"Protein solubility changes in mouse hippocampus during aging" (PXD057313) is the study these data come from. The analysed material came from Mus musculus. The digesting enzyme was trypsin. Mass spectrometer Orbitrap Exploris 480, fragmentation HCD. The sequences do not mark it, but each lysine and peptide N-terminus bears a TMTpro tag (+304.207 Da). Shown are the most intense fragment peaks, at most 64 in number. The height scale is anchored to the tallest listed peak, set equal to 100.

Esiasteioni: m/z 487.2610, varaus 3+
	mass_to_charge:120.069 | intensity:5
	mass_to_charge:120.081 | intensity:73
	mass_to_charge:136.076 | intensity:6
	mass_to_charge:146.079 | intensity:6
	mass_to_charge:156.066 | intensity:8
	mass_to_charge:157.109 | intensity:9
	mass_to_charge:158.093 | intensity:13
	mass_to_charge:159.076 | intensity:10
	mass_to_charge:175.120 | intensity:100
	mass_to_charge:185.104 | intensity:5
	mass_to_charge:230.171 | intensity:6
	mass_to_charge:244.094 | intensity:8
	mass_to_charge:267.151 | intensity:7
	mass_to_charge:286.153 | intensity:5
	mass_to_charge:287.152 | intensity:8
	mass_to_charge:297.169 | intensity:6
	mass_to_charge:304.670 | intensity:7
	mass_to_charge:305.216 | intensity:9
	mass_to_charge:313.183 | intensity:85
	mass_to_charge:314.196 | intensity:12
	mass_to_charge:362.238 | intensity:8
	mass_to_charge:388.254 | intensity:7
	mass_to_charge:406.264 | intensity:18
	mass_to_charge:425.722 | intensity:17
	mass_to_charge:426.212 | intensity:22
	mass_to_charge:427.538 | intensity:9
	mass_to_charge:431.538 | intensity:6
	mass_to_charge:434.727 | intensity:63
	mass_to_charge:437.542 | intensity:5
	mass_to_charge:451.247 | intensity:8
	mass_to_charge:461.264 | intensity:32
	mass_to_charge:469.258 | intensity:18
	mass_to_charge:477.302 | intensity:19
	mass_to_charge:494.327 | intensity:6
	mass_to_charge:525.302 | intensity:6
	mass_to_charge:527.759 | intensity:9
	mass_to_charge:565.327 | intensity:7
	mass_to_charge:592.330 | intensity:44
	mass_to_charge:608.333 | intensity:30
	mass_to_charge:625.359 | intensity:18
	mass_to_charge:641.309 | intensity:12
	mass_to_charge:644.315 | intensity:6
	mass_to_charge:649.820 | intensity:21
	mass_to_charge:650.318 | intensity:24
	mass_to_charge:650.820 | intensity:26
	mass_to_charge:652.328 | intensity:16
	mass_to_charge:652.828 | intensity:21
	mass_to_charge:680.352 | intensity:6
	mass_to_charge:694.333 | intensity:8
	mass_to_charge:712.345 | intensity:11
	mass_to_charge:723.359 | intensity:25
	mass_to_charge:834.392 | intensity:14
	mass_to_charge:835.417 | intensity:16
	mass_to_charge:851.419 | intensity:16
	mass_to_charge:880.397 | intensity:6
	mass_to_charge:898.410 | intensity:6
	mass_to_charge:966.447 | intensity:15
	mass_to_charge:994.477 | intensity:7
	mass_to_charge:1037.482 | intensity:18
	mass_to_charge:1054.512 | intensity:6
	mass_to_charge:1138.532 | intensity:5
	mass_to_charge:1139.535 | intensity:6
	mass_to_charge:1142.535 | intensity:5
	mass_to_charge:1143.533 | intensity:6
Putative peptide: TADQDFFRR
Confidence: 0.99
Other candidates: none
Theoretical neutral mass: 1458.7540 Da | Share of listed intensity explained: 66% | Backbone bonds with an ion: 5 of 8 | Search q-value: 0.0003 | Protein match: Microtubule-associated protein 1A (Map1a, Q9QYR6) | Residues: 2679-2687 | Taxon: Mus musculus
Peak labels:
ion	m/z
y1	175.120
y4²⁺	313.183
immonium F	120.081
y6²⁺	434.727
b3	592.330
y3-NH3	461.264
y4-NH3	608.333
y5-NH3	723.359
y6-NH3²⁺	426.212
b2	477.302
b1	406.264
y4	625.359
y8-NH3	1037.482
y6-H2O²⁺	425.722
y6-NH3	851.419
b5	835.417
y7-NH3	966.447
y1-NH3	158.093
y2-NH3	314.196
y8²⁺	527.759
whole tag	305.216
y1-H2O	157.109
FFR internal	451.247
DQ internal	244.094
y4-NH3²⁺	304.670
y8	1054.512